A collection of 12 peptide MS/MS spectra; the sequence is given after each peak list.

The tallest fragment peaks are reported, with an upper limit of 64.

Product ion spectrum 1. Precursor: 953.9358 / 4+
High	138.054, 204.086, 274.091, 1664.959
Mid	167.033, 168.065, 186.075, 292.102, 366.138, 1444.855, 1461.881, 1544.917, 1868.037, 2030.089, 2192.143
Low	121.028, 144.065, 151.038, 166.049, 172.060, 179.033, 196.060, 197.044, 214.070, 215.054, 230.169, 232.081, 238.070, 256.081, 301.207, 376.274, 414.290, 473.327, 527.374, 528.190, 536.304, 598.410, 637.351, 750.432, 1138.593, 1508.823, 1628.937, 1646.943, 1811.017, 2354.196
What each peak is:
- 376.27: y(1) +K[+229.1629]
- 536.30: y(2) +C[+57.0215]
- 637.35: y(3) +T
- 750.43: y(4) +L
- 301.21: b(1) +[+229.1629]-A
- 414.29: b(2) +I
- 527.37: b(3) +I
- 598.41: b(4) +A
- 138.05: oxonium HexNAc fragment
- 144.07: oxonium HexNAc fragment
- 168.07: oxonium HexNAc-2H2O
- 186.08: oxonium HexNAc-H2O
- 204.09: oxonium HexNAc
- 274.09: oxonium NeuAc-H2O
- 292.10: oxonium NeuAc
- 366.14: oxonium HexHexNAc
- 528.19: oxonium Hex2HexNAc
- 1461.88: Y0
- 1664.96: Y1
- 1811.02: Y1+Fuc
- 1868.04: Y2
- 2030.09: Y3
- 2192.14: Y4
- 2354.20: Y5
- 230.17: intact tag
Proposed sequence: [+229.1629]-AIIAN[+2350.8304]LTC[+57.0215]K[+229.1629]
How sure: high, 90%
Other candidates: none close

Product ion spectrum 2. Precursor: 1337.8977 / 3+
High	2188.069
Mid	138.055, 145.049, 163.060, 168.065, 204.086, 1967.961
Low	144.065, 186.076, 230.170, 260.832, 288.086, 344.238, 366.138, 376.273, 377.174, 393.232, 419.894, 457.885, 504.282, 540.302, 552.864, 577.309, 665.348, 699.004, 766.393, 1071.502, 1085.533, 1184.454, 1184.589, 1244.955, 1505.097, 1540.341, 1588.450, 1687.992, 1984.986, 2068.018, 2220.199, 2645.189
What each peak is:
- 376.27: y(1) +K[+229.1629]
- 665.35: y(3) +C[+57.0215]E
- 766.39: y(4) +T
- 1071.50: y(7) +SSM
- 1184.59: y(8) +L
- 393.23: b(1) +[+229.1629]-Y
- 540.30: b(2) +F
- 138.06: oxonium HexNAc fragment
- 144.07: oxonium HexNAc fragment
- 168.07: oxonium HexNAc-2H2O
- 186.08: oxonium HexNAc-H2O
- 204.09: oxonium HexNAc
- 366.14: oxonium HexHexNAc
- 1984.99: Y0
- 2188.07: Y1
- 230.17: intact tag
Proposed sequence: [+229.1629]-YFFN[+2026.6870]LSSMTC[+57.0215]EK[+229.1629]
How sure: high, 90%
Other candidates: none close

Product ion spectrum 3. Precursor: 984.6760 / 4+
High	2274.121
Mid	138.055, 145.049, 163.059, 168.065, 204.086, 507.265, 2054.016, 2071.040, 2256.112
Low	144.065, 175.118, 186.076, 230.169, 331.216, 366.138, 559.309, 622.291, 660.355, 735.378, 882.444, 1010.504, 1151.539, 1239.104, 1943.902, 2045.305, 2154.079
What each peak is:
- 175.12: y(1) +R
- 507.27: y(4) +NAF
- 622.29: y(5) +D
- 735.38: y(6) +L
- 882.44: y(7) +F
- 1010.50: y(8) +Q
- 331.22: b(1) +[+229.1629]-T
- 559.31: b(3) +PM
- 660.36: b(4) +T
- 138.06: oxonium HexNAc fragment
- 144.07: oxonium HexNAc fragment
- 168.07: oxonium HexNAc-2H2O
- 186.08: oxonium HexNAc-H2O
- 204.09: oxonium HexNAc
- 366.14: oxonium HexHexNAc
- 1239.10: Y2(2+)
- 2071.04: Y0
- 2274.12: Y1
- 230.17: intact tag
Proposed sequence: [+229.1629]-TPMTN[+1864.6342]SSIQFLDNAFR
How sure: high, 90%
Other candidates: none close

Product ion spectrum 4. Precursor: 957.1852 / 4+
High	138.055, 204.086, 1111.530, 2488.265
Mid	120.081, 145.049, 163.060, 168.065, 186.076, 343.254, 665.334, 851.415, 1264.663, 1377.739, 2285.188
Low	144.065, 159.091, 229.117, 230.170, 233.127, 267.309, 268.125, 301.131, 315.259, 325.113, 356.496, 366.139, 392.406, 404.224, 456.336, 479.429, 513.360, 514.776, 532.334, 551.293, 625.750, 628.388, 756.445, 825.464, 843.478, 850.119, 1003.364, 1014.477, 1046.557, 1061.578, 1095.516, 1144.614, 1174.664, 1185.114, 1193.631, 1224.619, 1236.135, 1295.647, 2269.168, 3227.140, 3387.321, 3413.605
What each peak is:
- 404.22: y(4)
- 551.29: y(5) +F
- 665.33: y(6) +N
- 851.42: y(7) +W
- 1014.48: y(8) +Y
- 1111.53: y(9) +P
- 1224.62: y(10) +L
- 1295.65: y(11) +A
- 343.25: b(1) +[+229.1629]-L
- 456.34: b(2) +I
- 513.36: b(3) +G
- 756.45: b(5) +NE
- 843.48: b(6) +S
- 1061.58: b(8) +FA
- 1174.66: b(9) +L
- 825.46: b(6)-18
- 315.26: a(1)
- 138.06: oxonium HexNAc fragment
- 144.07: oxonium HexNAc fragment
- 168.07: oxonium HexNAc-2H2O
- 186.08: oxonium HexNAc-H2O
- 204.09: oxonium HexNAc
- 366.14: oxonium HexHexNAc
- 2285.19: Y0
- 2488.27: Y1
- 301.13: int(WN)
- 120.08: immonium F
- 159.09: immonium W
- 230.17: intact tag
Proposed sequence: [+229.1629]-LIGN[+1540.5285]ESFALPYWNFATGR
How sure: high, 90%
Other candidates: none close

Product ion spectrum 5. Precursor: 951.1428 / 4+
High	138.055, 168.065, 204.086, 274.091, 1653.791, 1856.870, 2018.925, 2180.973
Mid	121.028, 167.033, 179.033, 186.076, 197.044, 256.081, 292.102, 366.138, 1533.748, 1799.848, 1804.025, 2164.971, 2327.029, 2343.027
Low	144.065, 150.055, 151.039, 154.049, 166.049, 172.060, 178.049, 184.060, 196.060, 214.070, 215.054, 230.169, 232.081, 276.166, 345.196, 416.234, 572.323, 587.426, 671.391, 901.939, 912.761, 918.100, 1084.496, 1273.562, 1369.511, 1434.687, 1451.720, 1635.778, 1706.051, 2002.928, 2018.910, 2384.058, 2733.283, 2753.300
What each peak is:
- 276.17: y(2) +TR
- 345.20: b(1) +[+229.1629]-D
- 416.23: b(2) +A
- 572.32: b(4) +GV
- 671.39: b(5) +V
- 138.06: oxonium HexNAc fragment
- 144.07: oxonium HexNAc fragment
- 168.07: oxonium HexNAc-2H2O
- 186.08: oxonium HexNAc-H2O
- 204.09: oxonium HexNAc
- 274.09: oxonium NeuAc-H2O
- 292.10: oxonium NeuAc
- 366.14: oxonium HexHexNAc
- 1653.79: Y1
- 1799.85: Y1+Fuc
- 1856.87: Y2
- 2002.93: Y2+Fuc
- 2018.93: Y3
- 2180.97: Y4
- 2343.03: Y5
- 230.17: intact tag
Proposed sequence: [+229.1629]-DAGVVC[+57.0215]TN[+2350.8304]ETR
How sure: high, 90%
Other candidates: none close

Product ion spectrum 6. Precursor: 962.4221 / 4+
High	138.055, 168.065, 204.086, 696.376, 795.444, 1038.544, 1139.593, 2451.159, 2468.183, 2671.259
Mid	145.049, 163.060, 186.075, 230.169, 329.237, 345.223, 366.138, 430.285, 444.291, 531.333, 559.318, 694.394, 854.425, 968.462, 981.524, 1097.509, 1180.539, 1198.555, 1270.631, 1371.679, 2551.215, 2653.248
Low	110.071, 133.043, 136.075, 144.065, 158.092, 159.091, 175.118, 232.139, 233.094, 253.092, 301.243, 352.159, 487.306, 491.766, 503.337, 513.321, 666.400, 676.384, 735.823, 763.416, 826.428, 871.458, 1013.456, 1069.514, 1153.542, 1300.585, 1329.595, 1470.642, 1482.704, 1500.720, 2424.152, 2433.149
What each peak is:
- 175.12: y(1) +R
- 232.14: y(2) +G
- 345.22: y(3) +L
- 444.29: y(4) +V
- 559.32: y(5) +D
- 696.38: y(6) +H
- 795.44: y(7) +V
- 981.52: y(8) +W
- 1038.54: y(9) +G
- 1139.59: y(10) +T
- 1270.63: y(11) +M
- 1371.68: y(12) +T
- 1500.72: y(13) +E
- 329.24: b(1) +[+229.1629]-V
- 430.29: b(2) +T
- 531.33: b(3) +T
- 694.39: b(4) +Y
- 854.43: b(5) +C[+57.0215]
- 968.46: b(6) +N
- 1097.51: b(7) +E
- 1198.56: b(8) +T
- 1329.60: b(9) +M
- 158.09: y(1)-17
- 1482.70: y(13)-18
- 513.32: b(3)-18
- 676.38: b(4)-18
- 1180.54: b(8)-18
- 1470.64: b(11)-17
- 301.24: a(1)
- 503.34: a(3)
- 666.40: a(4)
- 826.43: a(5)
- 1069.51: a(7)
- 138.06: oxonium HexNAc fragment
- 144.07: oxonium HexNAc fragment
- 168.07: oxonium HexNAc-2H2O
- 186.08: oxonium HexNAc-H2O
- 204.09: oxonium HexNAc
- 366.14: oxonium HexHexNAc
- 2468.18: Y0
- 2671.26: Y1
- 233.09: int(TM)
- 253.09: int(HD)
- 352.16: int(VHD)
- 110.07: immonium H
- 133.04: immonium C(cam)
- 136.08: immonium Y
- 159.09: immonium W
- 230.17: intact tag
Proposed sequence: [+229.1629]-VTTYC[+57.0215]N[+1378.4757]ETMTGWVHDVLGR
How sure: high, 90%
Other candidates: none close

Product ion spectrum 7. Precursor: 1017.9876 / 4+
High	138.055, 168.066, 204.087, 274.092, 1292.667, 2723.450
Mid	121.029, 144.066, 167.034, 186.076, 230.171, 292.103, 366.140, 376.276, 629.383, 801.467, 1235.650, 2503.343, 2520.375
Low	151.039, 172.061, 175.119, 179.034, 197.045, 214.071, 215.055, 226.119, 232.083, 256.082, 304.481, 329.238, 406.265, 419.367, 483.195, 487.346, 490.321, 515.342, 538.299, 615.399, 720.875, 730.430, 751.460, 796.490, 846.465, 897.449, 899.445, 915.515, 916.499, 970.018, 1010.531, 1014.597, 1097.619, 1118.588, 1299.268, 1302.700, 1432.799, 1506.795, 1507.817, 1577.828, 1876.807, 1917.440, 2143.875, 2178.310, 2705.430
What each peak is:
- 175.12: y(1) +R
- 538.30: y(4) +TVY
- 897.45: y(7) +MEV
- 1010.53: y(8) +L
- 1235.65: y(10) +PQ
- 1292.67: y(11) +G
- 1506.80: y(13) +TL
- 329.24: b(1) +[+229.1629]-V
- 515.34: b(3) +SV
- 629.38: b(4) +N
- 730.43: b(5) +T
- 801.47: b(6) +A
- 915.52: b(7) +N
- 1097.62: b(9)-18
- 487.35: a(3)
- 138.06: oxonium HexNAc fragment
- 144.07: oxonium HexNAc fragment
- 168.07: oxonium HexNAc-2H2O
- 186.08: oxonium HexNAc-H2O
- 204.09: oxonium HexNAc
- 274.09: oxonium NeuAc-H2O
- 292.10: oxonium NeuAc
- 366.14: oxonium HexHexNAc
- 2520.38: Y0
- 2723.45: Y1
- 226.12: int(PQ)
- 230.17: intact tag
Proposed sequence: [+229.1629]-VSVNTAN[+1548.5448]VTLGPQLMEVTVYR
How sure: high, 90%
Other candidates: none close

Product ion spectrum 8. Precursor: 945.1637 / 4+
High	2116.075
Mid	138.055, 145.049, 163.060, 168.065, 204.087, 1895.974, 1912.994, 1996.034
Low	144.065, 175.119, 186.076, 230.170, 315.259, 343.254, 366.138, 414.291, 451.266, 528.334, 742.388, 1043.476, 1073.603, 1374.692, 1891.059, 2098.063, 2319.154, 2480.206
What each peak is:
- 175.12: y(1) +R
- 451.27: y(3) +YL
- 742.39: y(5) +QY
- 1043.48: y(8) +GED
- 343.25: b(1) +[+229.1629]-L
- 414.29: b(2) +A
- 528.33: b(3) +N
- 315.26: a(1)
- 138.06: oxonium HexNAc fragment
- 144.07: oxonium HexNAc fragment
- 168.07: oxonium HexNAc-2H2O
- 186.08: oxonium HexNAc-H2O
- 204.09: oxonium HexNAc
- 366.14: oxonium HexHexNAc
- 1912.99: Y0
- 2116.08: Y1
- 2319.15: Y2
- 230.17: intact tag
Proposed sequence: [+229.1629]-LAN[+1864.6342]LTQGEDQYYLR
How sure: high, 90%
Other candidates: none close

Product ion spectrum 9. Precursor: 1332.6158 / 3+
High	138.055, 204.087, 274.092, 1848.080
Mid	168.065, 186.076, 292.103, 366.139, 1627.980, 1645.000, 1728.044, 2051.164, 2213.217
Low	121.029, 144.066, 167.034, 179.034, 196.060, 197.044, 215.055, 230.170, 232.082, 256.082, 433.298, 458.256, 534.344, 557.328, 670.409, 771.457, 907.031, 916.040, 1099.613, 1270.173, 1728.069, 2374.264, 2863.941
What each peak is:
- 433.30: y(2) +GK[+229.1629]
- 534.34: y(3) +T
- 458.26: b(2) +[+229.1629]-NN
- 557.33: b(3) +V
- 670.41: b(4) +I
- 771.46: b(5) +T
- 138.06: oxonium HexNAc fragment
- 144.07: oxonium HexNAc fragment
- 168.07: oxonium HexNAc-2H2O
- 186.08: oxonium HexNAc-H2O
- 204.09: oxonium HexNAc
- 366.14: oxonium HexHexNAc
- 1645.00: Y0
- 1848.08: Y1
- 2051.16: Y2
- 2213.22: Y3
- 230.17: intact tag
Proposed sequence: [+229.1629]-NNVITLNITGK[+229.1629] carrying about 2351 Da of N-glycan of unsettled composition
How sure: high, 90%
Other candidates: none close

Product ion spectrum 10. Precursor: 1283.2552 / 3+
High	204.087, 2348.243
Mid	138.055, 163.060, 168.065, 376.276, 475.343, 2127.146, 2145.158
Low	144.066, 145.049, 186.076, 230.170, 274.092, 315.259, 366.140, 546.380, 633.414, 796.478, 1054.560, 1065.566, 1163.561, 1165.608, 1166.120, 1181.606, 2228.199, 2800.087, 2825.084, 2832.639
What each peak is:
- 376.28: y(1) +K[+229.1629]
- 475.34: y(2) +V
- 546.38: y(3) +A
- 633.41: y(4) +S
- 796.48: y(5) +Y
- 1054.56: y(7) +EE
- 315.26: a(1)
- 138.06: oxonium HexNAc fragment
- 144.07: oxonium HexNAc fragment
- 168.07: oxonium HexNAc-2H2O
- 186.08: oxonium HexNAc-H2O
- 204.09: oxonium HexNAc
- 366.14: oxonium HexHexNAc
- 2145.16: Y0
- 2348.24: Y1
- 230.17: intact tag
Proposed sequence: [+229.1629]-LWN[+1702.5813]STFLEEYSAVK[+229.1629]
How sure: high, 90%
Other candidates: none close

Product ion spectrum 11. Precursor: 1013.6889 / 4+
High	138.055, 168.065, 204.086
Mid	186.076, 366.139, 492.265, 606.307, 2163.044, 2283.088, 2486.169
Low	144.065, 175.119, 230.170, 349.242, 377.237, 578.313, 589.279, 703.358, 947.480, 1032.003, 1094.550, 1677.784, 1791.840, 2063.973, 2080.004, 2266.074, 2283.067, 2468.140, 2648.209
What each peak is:
- 175.12: y(1) +R
- 377.24: b(1) +[+229.1629]-F
- 492.27: b(2) +D
- 606.31: b(3) +N
- 703.36: b(4) +P
- 947.48: b(6) +PF
- 1094.55: b(7) +F
- 589.28: b(3)-17
- 349.24: a(1)
- 578.31: a(3)
- 138.06: oxonium HexNAc fragment
- 144.07: oxonium HexNAc fragment
- 168.07: oxonium HexNAc-2H2O
- 186.08: oxonium HexNAc-H2O
- 204.09: oxonium HexNAc
- 366.14: oxonium HexHexNAc
- 2080.00: Y0
- 2283.09: Y1
- 2486.17: Y2
- 2648.21: Y3
- 230.17: intact tag
Proposed sequence: [+229.1629]-FDNPPFFQNSTFSFR, glycosylated (about 1972 Da of glycan, composition uncertain)
How sure: high, 90%
Other candidates: none close

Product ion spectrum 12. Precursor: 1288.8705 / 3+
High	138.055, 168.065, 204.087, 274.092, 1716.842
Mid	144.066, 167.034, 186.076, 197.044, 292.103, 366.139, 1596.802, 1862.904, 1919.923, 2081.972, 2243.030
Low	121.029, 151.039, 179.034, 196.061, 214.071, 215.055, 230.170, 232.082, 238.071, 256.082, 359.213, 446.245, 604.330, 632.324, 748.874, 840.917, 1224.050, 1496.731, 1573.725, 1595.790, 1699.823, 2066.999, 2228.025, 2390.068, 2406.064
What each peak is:
- 359.21: b(1) +[+229.1629]-E
- 446.25: b(2) +S
- 632.32: b(3) +W
- 604.33: a(3)
- 138.06: oxonium HexNAc fragment
- 144.07: oxonium HexNAc fragment
- 168.07: oxonium HexNAc-2H2O
- 186.08: oxonium HexNAc-H2O
- 204.09: oxonium HexNAc
- 274.09: oxonium NeuAc-H2O
- 292.10: oxonium NeuAc
- 366.14: oxonium HexHexNAc
- 1716.84: Y1
- 1862.90: Y1+Fuc
- 1919.92: Y2
- 2081.97: Y3
- 2406.06: Y5
- 230.17: intact tag
Proposed sequence: [+229.1629]-ESWPSVFYN[+2350.8304]R
How sure: high, 90%
Other candidates: none close

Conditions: Species: Homo sapiens. Urea lysis, reduction/alkylation, trypsin digestion, TMT 10-plex labelling, high-pH reversed-phase fractionation (24 global, 12 Fe3+-IMAC phospho fractions), nano C18 LC on Q Exactive, data-dependent HCD top 12. Proteins were digested with trypsin. The mass spectrometer used for acquisition was Q Exactive. Fragment m/z values are singly charged equivalents where a charge could be assigned, and as recorded otherwise.